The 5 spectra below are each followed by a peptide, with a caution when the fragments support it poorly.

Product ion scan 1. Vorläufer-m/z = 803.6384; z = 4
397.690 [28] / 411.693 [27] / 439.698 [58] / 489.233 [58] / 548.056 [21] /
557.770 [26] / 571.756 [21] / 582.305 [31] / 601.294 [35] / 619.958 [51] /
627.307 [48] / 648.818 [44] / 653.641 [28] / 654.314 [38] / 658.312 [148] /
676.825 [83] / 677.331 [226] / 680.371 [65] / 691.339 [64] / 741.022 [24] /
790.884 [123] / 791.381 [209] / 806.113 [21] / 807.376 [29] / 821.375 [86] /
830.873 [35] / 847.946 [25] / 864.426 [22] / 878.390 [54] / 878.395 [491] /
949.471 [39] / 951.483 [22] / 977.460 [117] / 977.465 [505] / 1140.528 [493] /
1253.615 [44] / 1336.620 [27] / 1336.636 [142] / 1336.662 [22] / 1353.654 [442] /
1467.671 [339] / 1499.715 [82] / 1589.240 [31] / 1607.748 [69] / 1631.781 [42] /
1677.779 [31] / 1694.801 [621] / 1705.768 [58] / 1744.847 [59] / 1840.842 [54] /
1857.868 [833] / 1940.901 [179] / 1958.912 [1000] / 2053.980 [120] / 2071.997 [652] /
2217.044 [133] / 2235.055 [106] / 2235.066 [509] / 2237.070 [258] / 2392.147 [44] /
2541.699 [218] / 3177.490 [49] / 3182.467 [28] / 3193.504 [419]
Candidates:
1. RTVDEGYGVYLTYNLDGGDRTADVSAFTR | probable
Error: +0.8 ppm
Peak annotations:
439.70  b8++
489.23  b9++
601.29  b5+
619.96  y17+++
627.31  b11++
653.64  y18+++
658.31  b6+
676.83  y13++
680.37  y6+
691.34  y19+++
790.88  y15++
791.38  y15++ isotope
807.38  b14-H2O++
821.38  b7+
864.43  b15-NH3++
878.40  b8+
949.47  y9-H2O+
977.47  b9+
1140.53  b10+
1253.62  b11+
1336.66  b12-H2O+
1467.67  y14+
1499.72  b13-H2O+
1631.78  b14+
1677.78  y16-NH3+
1694.80  y16+
1744.85  b15+
1840.84  y17-NH3+
1857.87  y17+
1940.90  y18-H2O+
1958.91  y18+
2053.98  y19-H2O+
2072.00  y19+
2217.04  y20-H2O+
2235.07  y20+

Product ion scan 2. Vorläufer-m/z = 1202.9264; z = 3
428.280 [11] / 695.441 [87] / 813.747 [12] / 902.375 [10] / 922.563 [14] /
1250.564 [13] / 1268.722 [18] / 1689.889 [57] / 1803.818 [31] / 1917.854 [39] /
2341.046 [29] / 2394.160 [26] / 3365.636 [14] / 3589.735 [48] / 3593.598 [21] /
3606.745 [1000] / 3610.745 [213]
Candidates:
1. LSYGGVDVSDKFDYAWNPYYGTWQVPGIALPK | possible
Peak annotations:
428.28  y4+
695.44  y7+
922.56  y9+
1689.89  y15+
1803.82  b16+
1917.85  b17+
2341.05  b20+
3606.75  precursor+

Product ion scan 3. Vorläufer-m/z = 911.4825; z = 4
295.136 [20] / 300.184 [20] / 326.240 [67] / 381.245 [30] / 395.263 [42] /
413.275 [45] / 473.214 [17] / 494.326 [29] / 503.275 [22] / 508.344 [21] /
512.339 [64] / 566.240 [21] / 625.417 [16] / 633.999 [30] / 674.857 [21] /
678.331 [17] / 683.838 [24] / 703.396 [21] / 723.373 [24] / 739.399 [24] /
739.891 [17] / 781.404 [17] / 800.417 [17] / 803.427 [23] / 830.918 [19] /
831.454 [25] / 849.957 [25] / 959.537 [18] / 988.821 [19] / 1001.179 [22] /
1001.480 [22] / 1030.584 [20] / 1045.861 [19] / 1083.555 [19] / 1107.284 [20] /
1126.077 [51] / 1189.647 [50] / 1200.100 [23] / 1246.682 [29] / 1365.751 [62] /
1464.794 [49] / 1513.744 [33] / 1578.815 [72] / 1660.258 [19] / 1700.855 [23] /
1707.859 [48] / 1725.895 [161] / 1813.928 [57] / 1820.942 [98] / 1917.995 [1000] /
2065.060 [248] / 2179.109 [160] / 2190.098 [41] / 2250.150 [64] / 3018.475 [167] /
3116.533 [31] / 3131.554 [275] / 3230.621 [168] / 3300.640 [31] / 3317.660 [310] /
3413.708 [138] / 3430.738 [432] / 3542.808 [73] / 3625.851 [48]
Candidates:
1. VLLSVLGNHQGAGFANFPSQQAASAFAKQLSDAVAK | confident
Error: +1.5 ppm
Peak annotations:
326.24  b3+
395.26  b4-H2O+
413.28  b4+
494.33  b5-H2O+
503.28  y5+
512.34  b5+
625.42  b6+
703.40  y7+
739.40  y15++
781.40  b16-NH3++
803.43  y16++
831.45  y8+
959.54  y9+
1030.58  y10+
1083.56  b21++
1189.65  b12+
1246.68  b13+
1464.79  b15+
1578.82  b16+
1725.90  b17+
1820.94  y18+
1918.00  y19+
2065.06  y20+
2179.11  y21+
2250.15  y22+
3018.48  y30+
3131.55  y31+
3230.62  y32+
3300.64  y33-NH3+
3317.66  y33+
3413.71  y34-NH3+
3430.74  y34+

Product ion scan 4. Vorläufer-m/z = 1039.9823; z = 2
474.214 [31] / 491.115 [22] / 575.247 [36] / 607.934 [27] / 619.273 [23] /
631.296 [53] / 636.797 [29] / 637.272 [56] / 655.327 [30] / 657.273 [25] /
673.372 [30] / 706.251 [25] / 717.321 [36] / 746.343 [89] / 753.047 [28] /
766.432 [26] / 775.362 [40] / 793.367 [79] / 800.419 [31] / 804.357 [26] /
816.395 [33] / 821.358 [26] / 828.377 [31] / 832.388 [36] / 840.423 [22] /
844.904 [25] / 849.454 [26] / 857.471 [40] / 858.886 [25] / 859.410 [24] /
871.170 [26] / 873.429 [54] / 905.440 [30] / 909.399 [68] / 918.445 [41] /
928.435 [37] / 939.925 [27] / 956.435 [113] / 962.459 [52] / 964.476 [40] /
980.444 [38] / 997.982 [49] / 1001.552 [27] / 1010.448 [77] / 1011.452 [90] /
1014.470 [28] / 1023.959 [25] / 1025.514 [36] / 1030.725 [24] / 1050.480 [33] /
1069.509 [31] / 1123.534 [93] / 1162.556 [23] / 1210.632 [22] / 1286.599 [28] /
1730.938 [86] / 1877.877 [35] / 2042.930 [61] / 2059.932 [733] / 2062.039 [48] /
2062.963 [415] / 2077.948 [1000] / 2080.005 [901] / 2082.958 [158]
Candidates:
1. DPKPDQNNTIYVGNNMMK | probable
Error: -2.9 ppm
Peak annotations:
637.27  y5+
793.37  y7+
821.36  y14++
909.40  b8+
956.44  y8+
1010.45  b9+
1011.45  b9+ isotope
1069.51  y9+
1123.53  b10+
1286.60  b11+

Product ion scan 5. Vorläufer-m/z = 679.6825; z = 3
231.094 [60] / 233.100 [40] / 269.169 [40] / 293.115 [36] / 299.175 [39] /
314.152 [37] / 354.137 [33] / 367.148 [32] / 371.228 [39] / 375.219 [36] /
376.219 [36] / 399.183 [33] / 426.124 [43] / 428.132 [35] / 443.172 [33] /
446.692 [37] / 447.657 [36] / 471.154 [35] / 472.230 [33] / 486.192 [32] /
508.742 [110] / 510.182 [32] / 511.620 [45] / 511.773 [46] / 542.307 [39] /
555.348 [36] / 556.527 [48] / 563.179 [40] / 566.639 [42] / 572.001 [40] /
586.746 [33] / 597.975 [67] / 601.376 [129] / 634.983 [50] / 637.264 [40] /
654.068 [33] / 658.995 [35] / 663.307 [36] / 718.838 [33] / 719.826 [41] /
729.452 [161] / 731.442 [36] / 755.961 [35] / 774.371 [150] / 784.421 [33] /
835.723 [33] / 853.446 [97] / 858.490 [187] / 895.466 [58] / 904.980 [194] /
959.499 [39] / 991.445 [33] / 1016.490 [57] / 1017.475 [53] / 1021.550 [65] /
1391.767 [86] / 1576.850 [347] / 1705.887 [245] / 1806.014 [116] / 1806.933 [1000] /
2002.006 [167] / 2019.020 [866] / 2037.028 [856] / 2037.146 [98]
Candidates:
1. TETEGQKLEYEQLLDIK | confident
Error: -2.8 ppm
Peak annotations:
231.09  b2+
371.23  int. KLE
375.22  y3+
443.17  b4-H2O+
508.74  b9++
601.38  y5+
718.84  b12++
729.45  y6+
774.37  b7+
853.45  y14++
858.49  y7+
895.47  y15-NH3++
959.50  y16-H2O++
1016.49  b9+
1021.55  y8+
1391.77  y11+
1576.85  y13+
1705.89  y14+
1806.93  y15+
2037.03  precursor+

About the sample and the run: The digestion used trypsin. Peptides were fragmented with CID and the spectra were recorded on timsTOF Pro.